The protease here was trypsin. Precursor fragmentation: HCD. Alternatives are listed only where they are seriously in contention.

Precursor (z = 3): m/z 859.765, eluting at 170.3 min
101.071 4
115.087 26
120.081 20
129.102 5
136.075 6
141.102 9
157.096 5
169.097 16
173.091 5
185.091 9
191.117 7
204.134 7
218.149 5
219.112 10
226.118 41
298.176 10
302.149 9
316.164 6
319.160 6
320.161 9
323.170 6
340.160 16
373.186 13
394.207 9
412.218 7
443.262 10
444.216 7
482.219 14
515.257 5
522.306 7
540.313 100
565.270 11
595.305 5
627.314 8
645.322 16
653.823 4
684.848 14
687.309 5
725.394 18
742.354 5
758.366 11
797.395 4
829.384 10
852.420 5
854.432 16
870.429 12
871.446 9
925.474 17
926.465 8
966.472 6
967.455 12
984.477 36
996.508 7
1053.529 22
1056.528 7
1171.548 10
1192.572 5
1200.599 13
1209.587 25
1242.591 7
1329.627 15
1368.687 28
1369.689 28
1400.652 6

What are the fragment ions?
ion	m/z
y2 +AK	218.149
y5 +PGA	443.262
y6 +P	540.313
y8 +GQ	725.394
y9 +E	854.432
y10 +A	925.474
y11 +A	996.508
y12 +G	1053.529
y13 +F	1200.599
y15 +PA	1368.687
y15(2+)	684.848
y17(2+) +PQ	797.395
b2 +SP	185.091
b3 +L	298.176
b6 +PSY	645.322
b9 +PGA	870.429
b10 +N	984.477
b12 +PQ	1209.587
y1-H2O	129.102
b6-H2O	627.314
b9-H2O	852.420
b10-H2O	966.472
b10-NH3	967.455
a2	157.096
internal PA-CO	141.102
internal PA	169.097
internal AF-CO	191.117
internal AF	219.112
internal PQ	226.118
internal PAF	316.164
internal PQP	323.170
internal NPQ	340.160
internal PAFG	373.186
internal PQPA	394.207
internal PAFGAA	515.257
internal PGANPQ	565.270
immonium Q	101.071
immonium F	120.081
immonium Y	136.075
y15 M+1	1369.689

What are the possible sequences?
SPLPSYPGANPQPAFGAAEGQPPGAAK, 99%